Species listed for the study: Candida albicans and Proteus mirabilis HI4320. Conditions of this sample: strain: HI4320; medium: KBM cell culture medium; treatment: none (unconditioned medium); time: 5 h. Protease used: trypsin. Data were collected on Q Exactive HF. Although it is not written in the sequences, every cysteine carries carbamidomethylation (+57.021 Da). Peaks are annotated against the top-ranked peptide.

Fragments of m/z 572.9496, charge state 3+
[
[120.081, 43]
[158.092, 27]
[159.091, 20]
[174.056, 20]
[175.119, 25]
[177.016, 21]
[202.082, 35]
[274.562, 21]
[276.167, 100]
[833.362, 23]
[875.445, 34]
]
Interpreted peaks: 175.119 y1 +R | 276.167 y2 +T | 875.445 y7 | 202.082 b2 +SN | 158.092 y1-NH3 | 120.081 imm(F) | 159.091 imm(W)
What it could be: {"SNFGWHLIELEDTR": "90%"}
Elemental formula: C77H113N21O24
Calculated monoisotopic mass: 1715.8267 Da
Mass error: +0.1 ppm
Share of listed intensity explained: 77%
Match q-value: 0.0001
From protein: Chaperone SurA (surA, B4F2I0)
Species: Proteus mirabilis
Order taken from the database: S1-N2, F3-L7, I8-D12